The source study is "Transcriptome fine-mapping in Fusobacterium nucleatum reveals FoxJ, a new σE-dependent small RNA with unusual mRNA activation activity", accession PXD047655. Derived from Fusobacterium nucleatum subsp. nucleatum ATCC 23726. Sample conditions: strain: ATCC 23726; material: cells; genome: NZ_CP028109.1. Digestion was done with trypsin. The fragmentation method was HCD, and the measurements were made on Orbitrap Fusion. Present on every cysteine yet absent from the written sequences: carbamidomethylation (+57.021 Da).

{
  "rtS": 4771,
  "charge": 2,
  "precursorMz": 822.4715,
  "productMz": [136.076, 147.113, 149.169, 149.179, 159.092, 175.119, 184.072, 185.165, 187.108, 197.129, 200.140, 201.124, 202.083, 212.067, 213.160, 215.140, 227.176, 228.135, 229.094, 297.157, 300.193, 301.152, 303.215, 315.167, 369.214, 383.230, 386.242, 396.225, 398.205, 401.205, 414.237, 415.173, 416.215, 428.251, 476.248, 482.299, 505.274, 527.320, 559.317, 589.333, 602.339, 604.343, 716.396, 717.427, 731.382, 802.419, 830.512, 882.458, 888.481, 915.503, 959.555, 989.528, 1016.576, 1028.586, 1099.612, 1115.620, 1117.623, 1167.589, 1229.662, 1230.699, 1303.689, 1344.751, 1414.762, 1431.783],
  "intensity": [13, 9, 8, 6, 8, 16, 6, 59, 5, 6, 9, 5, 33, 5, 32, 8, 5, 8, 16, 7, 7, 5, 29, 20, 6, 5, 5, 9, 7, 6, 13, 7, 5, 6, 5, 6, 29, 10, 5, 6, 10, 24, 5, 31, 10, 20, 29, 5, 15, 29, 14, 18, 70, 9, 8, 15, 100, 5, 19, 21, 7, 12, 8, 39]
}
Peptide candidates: {"LVSNLTGEILVSDRK": 0.99}
PTMs: none
Calculated monoisotopic mass: 1642.9254 Da
Precursor mass error: +1.9 ppm
Bonds covered: 12 of 14
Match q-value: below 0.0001
Protein match: Lipoprotein (HMPREF0397_1348, D5RDR3)
Protein positions: 217-231
Taxon: Fusobacterium nucleatum
Order not fixed by the main ion series: L1-V2, S12-D13
Matched peaks: 147.113 = y1, 184.072 = int SN-H2O, 185.165 = a2, 187.108 = int VS, 197.129 = int LT-H2O, 200.140 = int NL-CO, 202.083 = int SN, 213.160 = b2, 215.140 = int LT, 227.176 = int IL, 228.135 = int NL, 297.157 = int SNL-H2O, 300.193 = b3, 301.152 = int VSN, 303.215 = y2, 315.167 = int SNL, 386.242 = a4, 396.225 = b4-H2O, 401.205 = int LTGE, 414.237 = b4, 416.215 = int SNLT, 505.274 = y4, 527.320 = b5, 559.317 = y10^2, 604.343 = y5, 716.396 = y13^2, 717.427 = y6, 830.512 = y7, 959.555 = y8, 1016.576 = y9, 1099.612 = y10-H2O, 1117.623 = y10, 1230.699 = y11, 1344.751 = y12, 1414.762 = y13-NH3, 1431.783 = y13
Likely co-fragmented peptide: NNWNSILAEANNKR (2+, m/z 822.42): 175.119 = y1, 229.094 = b2, 415.173 = b3, 602.339 = y5, 731.382 = y6, 802.419 = y7, 915.503 = y8, 1028.586 = y9, 1115.620 = y10, 1229.662 = y11